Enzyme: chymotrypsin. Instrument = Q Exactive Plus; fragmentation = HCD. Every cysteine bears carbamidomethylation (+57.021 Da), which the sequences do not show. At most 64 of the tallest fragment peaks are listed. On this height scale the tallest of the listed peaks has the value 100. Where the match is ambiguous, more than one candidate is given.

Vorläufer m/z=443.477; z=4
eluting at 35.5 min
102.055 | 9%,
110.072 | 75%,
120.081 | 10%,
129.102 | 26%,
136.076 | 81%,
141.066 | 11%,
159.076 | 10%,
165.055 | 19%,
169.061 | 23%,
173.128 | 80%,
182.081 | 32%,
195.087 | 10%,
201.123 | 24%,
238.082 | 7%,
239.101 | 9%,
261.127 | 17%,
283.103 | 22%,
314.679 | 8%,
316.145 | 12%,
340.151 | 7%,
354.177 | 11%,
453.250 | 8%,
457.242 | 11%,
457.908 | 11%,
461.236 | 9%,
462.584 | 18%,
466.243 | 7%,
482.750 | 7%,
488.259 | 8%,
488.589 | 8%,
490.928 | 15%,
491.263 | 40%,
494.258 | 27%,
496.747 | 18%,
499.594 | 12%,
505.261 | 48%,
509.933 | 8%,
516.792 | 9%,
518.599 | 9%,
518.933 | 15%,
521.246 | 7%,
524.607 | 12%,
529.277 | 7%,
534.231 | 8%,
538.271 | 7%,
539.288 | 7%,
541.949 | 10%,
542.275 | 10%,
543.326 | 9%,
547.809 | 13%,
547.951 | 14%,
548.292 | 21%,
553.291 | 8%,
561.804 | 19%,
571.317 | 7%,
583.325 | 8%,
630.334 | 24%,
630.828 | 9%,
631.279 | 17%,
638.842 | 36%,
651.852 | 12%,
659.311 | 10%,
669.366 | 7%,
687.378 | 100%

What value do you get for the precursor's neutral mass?
A neutral mass of 1769.879 Da follows from (m/z − 1.00728) × 4.

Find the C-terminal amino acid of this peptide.
Y, tyrosine.

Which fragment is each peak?
182.081: y1 +Y, 239.101: y2 +G, 340.151: y3 +T, 534.231: y5 +GH, 631.279: y6 +P, 316.145: y6++, 457.908: y12+++, 490.928: y13+++ +V, 547.951: y15+++ +GN, 169.061: b2-H2O, 283.103: b3-H2O, 538.271: b5-H2O, 505.261: b9-H2O++, 561.804: b10-H2O++, 638.842: b12-H2O++, 102.055: a1, 159.076: a2, 110.072: immonium H, 136.076: immonium Y

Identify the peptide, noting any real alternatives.
EGNVRVSRELPGHTGY, 99%

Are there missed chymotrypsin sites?
No.

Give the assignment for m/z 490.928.
The ion at m/z 490.928 is y13+++, corresponding to the last 13 residues (VRVSRELPGHTGY), charge 3+.

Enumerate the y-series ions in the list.
y1, y2, y3, y5, y6, y12, y13 and y15.